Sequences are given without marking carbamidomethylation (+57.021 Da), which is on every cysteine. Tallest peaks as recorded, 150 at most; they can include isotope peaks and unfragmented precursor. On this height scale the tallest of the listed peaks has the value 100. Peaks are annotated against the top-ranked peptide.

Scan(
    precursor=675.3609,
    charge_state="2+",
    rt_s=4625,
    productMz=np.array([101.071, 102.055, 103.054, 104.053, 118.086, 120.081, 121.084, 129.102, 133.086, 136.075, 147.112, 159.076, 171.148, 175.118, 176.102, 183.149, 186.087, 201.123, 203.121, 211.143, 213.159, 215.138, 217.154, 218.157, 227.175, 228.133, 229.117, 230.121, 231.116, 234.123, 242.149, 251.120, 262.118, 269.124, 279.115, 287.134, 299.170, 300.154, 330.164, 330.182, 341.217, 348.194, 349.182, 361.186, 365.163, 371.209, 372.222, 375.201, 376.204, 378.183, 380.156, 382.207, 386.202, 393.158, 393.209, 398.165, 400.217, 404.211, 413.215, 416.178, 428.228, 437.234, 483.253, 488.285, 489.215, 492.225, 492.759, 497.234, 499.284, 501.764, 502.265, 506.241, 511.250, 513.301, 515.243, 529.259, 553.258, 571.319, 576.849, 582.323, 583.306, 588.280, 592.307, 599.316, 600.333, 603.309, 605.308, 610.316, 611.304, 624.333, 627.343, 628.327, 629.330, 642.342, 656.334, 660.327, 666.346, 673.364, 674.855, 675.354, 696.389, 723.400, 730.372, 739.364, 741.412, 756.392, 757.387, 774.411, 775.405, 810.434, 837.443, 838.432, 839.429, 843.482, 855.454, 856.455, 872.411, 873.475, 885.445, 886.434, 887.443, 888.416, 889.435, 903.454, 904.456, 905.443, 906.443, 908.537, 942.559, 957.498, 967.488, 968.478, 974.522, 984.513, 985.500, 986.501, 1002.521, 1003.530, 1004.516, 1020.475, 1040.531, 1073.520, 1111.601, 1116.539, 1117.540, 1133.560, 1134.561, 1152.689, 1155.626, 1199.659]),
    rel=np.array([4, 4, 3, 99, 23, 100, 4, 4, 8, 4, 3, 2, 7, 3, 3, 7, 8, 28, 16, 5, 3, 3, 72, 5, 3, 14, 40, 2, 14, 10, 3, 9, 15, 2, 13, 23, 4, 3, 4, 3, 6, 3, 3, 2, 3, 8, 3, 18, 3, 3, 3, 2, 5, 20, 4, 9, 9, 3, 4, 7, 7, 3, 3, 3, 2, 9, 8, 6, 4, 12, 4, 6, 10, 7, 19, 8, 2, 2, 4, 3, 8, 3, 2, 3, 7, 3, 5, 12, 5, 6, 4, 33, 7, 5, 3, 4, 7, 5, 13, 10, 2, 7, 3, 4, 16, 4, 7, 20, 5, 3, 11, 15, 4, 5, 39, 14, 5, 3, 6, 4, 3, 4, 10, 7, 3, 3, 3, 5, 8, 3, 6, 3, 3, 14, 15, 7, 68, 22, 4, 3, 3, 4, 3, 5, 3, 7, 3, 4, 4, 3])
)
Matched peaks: 118.086 (y1) | 217.154 (y2) | 348.194 (y3) | 229.117 (b2) | 330.164 (b3) | 515.243 (b5) | 628.327 (b6) | 741.412 (b7) | 855.454 (b8) | 1002.521 (b9) | 1133.560 (b10) | 330.182 (y3-18) | 497.234 (b5-18) | 610.316 (b6-18) | 611.304 (b6-17) | 723.400 (b7-18) | 837.443 (b8-18) | 838.432 (b8-17) | 984.513 (b9-18) | 985.500 (b9-17) | 1116.539 (b10-17) | 201.123 (a2) | 600.333 (a6) | 974.522 (a9) | 666.346 (p-18^2+) | 675.354 (p^2+) | 159.076 (int. TG) | 186.087 (int. GQ) | 203.121 (int. MV-28) | 227.175 (int. IL) | 228.133 (int. LN) | 231.116 (int. MV) | 234.123 (int. NF-28) | 242.149 (int. QI) | 251.120 (int. FM-28) | 262.118 (int. NF) | 269.124 (int. TGQ-18) | 279.115 (int. FM) | 287.134 (int. TGQ) | 299.170 (int. GQI) | 341.217 (int. ILN) | 375.201 (int. LNF) | 378.183 (int. FMV) | 393.158 (int. NFM) | 400.217 (int. TGQI) | 416.178 (int. ETGQ) | 488.285 (int. ILNF) | 492.225 (int. NFMV) | 506.241 (int. LNFM) | 101.071 (imm Q) | 102.055 (imm E) | 104.053 (imm M) | 120.081 (imm F) | 121.084 (imm F M+1) | 218.157 (y2 M+1) | 230.121 (b2 M+1) | 376.204 (int. LNF M+1) | 629.330 (b6 M+1) | 839.429 (b8-17 M+1) | 856.455 (b8 M+1) | 986.501 (b9-17 M+1) | 1003.530 (b9 M+1) | 1117.540 (b10-17 M+1) | 1134.561 (b10 M+1)
Top hit: VETGQILNFMVV
How sure: 99%
Modifications: none | Elemental formula: C61H100N14O18S | Intensity explained: 70% | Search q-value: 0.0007 | From protein: von Willebrand factor A domain-containing protein 7-like (LOC116294290, A0A6P8HRI4) | Order not shown by the fragments: V1-E2, G4-Q5

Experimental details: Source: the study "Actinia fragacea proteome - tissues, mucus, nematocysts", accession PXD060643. The sample is from Actinia fragacea. Experimental condition: material: nematocysts; extract: SDT buffer protein extract, trypsin digest. Proteins were cut into peptides with trypsin. The data come from Q Exactive HF.